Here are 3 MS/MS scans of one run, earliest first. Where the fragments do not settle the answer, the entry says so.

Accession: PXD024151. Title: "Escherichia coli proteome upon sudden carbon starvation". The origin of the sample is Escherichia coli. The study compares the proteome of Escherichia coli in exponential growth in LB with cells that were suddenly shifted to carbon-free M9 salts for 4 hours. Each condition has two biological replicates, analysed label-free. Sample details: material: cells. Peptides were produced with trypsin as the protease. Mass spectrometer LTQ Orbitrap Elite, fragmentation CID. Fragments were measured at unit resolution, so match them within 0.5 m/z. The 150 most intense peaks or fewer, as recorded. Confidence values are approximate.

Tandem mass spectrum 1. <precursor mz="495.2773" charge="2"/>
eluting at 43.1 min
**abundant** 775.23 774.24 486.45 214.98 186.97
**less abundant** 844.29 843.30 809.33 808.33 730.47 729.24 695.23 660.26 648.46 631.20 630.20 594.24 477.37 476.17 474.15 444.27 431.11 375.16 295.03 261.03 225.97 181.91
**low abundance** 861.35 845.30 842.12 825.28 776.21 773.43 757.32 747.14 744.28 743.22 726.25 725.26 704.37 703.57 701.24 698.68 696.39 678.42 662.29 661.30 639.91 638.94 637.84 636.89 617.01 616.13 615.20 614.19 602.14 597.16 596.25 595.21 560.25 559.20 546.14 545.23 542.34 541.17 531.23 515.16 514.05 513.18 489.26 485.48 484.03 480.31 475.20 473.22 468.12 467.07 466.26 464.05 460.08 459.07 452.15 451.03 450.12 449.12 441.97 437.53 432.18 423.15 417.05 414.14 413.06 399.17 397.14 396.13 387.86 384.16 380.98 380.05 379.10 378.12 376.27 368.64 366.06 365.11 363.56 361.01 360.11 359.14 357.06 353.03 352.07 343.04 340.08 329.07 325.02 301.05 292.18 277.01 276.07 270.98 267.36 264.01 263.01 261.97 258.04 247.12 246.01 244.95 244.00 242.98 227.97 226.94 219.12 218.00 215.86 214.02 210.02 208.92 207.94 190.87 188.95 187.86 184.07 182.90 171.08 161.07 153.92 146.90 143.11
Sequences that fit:
- WTTQLVNK, long shot, 35%
- TLNDAVEVK picked at isotope +1, long shot, 25%
- something else, toss-up, 40%
Measured neutral mass: 988.540 Da
Explained peaks for the first candidate: precursor-H2O^2 = 486.45; b5 = 630.20; b6 = 729.24; y2 = 261.03; b7 = 843.30; b5 13C = 631.20; y2-NH3 = 244.00; y3 = 360.11; y1 = 146.90; b7-H2O = 825.28; y3 13C = 361.01

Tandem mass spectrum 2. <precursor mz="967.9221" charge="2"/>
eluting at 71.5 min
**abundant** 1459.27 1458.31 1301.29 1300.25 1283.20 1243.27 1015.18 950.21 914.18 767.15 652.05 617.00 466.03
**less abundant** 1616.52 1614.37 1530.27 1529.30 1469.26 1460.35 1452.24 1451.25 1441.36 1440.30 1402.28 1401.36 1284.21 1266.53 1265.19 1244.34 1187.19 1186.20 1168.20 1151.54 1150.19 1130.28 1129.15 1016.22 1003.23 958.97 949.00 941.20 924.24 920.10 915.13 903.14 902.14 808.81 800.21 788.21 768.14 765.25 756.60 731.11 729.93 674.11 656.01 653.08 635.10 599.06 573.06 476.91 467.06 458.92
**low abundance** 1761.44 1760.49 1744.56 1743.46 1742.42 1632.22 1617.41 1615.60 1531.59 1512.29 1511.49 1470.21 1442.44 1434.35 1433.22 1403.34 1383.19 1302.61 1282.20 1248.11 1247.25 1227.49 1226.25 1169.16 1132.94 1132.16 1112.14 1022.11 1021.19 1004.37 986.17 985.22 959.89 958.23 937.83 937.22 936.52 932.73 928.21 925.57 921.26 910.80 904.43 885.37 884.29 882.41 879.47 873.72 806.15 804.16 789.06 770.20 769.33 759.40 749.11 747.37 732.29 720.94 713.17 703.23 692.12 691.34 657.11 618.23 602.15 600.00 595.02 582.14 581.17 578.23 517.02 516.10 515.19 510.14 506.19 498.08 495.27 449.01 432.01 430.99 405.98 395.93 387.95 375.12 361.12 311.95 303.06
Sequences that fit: unknown
Measured neutral mass: 1933.830 Da

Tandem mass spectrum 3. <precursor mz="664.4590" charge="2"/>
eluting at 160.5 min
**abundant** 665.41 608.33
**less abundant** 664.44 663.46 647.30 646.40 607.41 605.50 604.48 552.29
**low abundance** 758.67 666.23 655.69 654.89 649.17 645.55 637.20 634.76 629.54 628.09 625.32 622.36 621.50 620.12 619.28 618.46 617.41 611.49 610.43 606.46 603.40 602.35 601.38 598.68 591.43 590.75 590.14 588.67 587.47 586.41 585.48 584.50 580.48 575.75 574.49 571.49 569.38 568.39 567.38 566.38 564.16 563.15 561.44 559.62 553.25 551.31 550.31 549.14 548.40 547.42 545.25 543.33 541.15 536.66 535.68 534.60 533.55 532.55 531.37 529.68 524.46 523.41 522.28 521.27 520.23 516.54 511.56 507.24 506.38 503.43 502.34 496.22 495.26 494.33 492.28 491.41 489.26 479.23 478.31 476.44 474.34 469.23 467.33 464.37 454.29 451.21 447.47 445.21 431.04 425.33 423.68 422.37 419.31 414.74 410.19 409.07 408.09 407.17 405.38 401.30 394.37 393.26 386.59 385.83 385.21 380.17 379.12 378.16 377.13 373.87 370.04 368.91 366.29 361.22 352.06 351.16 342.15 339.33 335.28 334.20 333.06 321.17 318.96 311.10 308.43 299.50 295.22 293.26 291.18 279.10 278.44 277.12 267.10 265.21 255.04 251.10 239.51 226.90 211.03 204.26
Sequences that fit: no peptide assigned
Measured neutral mass: 1326.903 Da